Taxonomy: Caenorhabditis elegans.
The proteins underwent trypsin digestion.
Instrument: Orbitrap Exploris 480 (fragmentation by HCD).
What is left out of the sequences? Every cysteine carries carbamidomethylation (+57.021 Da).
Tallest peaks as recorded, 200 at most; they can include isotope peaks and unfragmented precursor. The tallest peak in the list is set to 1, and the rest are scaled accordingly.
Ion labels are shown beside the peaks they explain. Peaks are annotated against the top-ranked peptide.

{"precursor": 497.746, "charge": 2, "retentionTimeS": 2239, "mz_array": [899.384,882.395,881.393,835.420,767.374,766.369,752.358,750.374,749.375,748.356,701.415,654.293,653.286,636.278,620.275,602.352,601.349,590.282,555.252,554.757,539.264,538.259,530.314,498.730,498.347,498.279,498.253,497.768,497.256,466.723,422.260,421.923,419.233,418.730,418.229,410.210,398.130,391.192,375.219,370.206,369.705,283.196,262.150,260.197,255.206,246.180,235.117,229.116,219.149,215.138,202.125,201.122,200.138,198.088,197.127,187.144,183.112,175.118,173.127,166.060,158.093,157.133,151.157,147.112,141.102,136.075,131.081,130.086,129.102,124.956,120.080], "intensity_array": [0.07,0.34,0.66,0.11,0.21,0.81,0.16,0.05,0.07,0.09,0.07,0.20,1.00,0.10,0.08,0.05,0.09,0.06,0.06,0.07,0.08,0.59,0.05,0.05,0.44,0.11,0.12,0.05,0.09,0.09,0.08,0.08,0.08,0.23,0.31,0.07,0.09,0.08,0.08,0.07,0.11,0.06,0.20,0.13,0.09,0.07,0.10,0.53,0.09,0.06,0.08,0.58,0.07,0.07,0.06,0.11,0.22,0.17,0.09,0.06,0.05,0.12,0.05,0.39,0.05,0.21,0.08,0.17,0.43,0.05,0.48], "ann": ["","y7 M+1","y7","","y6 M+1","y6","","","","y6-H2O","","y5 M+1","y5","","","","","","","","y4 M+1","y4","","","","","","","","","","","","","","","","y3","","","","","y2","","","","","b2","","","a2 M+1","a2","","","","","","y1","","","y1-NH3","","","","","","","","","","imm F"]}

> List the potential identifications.
LDIDFESR
P(correct): 99%